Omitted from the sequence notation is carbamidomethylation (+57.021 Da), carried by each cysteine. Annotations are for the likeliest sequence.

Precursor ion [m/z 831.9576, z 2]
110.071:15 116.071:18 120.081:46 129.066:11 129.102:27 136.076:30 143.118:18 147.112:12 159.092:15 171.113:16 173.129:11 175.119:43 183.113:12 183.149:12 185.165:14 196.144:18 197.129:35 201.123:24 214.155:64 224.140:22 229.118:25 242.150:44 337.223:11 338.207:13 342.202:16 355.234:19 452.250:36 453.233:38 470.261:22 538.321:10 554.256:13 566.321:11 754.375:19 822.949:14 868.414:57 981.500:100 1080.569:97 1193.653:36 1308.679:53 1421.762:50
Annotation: y1 at 175.119, y4 at 554.256, y6 at 754.375, y7 at 868.414, y8 at 981.500, y9 at 1080.569, y10 at 1193.653, y11 at 1308.679, y12 at 1421.762, b2 at 242.150, b3 at 355.234, b4 at 470.261, b2-H2O at 224.140, b3-H2O at 337.223, b3-NH3 at 338.207, b4-H2O at 452.250, b4-NH3 at 453.233, b5-NH3 at 566.321, a2 at 214.155, p-H2O(2+) at 822.949, SL-CO internal at 173.129, SL-H2O internal at 183.113, SL internal at 201.123, LD internal at 229.118, LLD internal at 342.202, immonium Y at 136.076
Candidates:
1. QLLDIVINSLYTDR: 0.99
Modifications: none
Mass error: +1.1 ppm
Share of listed intensity explained: 77%
Bond coverage: 9 of 13
Observed mass: 1661.901 Da

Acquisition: The proteins underwent trypsin digestion. Instrument: Orbitrap Exploris 480 (fragmentation by HCD).